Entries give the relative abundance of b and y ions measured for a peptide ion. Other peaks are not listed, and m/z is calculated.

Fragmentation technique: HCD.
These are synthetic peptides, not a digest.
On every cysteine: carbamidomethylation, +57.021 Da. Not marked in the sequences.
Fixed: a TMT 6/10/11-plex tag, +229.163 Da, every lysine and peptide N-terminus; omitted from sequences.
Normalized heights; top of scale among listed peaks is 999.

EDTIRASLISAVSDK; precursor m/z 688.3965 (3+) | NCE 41
> 359.213  100 <b1>
> 376.276  999 <y1>
> 422.740  100 <b5++>
> 474.240  250 <b2>
> 491.303  120 <y2>
> 501.775  60 <b7++>
> 558.317  140 <b8++>
> 575.287  180 <b3>
> 578.335  380 <y3>
> 614.859  90 <b9++>
> 658.375  150 <b10++>
> 677.403  150 <y4>
> 693.893  140 <b11++>
> 743.427  70 <b12++>
> 748.440  90 <y5>
> 786.943  40 <b13++>
> 795.475  140 <y13++>
> 835.472  240 <y6>
> 844.457  140 <b14++>
> 852.988  80 <y14++>
> 948.556  40 <y7>
> 1219.710  60 <y10>

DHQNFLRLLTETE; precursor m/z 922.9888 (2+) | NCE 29
> 148.060  40 <y1>
> 249.108  110 <y2>
> 345.197  999 <b1>
> 482.256  150 <b2>
> 492.759  60 <b6++>
> 570.809  190 <b7++>
> 592.282  40 <y5>
> 610.315  150 <b3>
> 627.351  190 <b8++>
> 683.893  370 <b9++>
> 724.358  110 <b4>
> 734.417  260 <b10++>
> 750.894  110 <y12++>
> 798.938  769 <b11++>
> 849.462  500 <b12++>
> 861.468  100 <y7>
> 871.426  100 <b5>
> 974.552  110 <y8>
> 984.510  80 <b6>
> 1121.620  80 <y9>
> 1235.663  140 <y10>
> 1363.722  120 <y11>
> 1500.781  450 <y12>

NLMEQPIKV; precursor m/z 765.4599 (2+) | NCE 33
> 344.213  490 <b1>
> 457.297  450 <b2>
> 475.344  400 <y2>
> 588.338  380 <b3>
> 588.428  50 <y3>
> 685.481  999 <y4>
> 706.920  859 <b8++>
> 717.380  559 <b4>
> 813.540  260 <y5>
> 845.439  699 <b5>
> 942.582  220 <y6>
> 1055.576  110 <b7>
> 1073.623  260 <y7>
> 1186.707  150 <y8>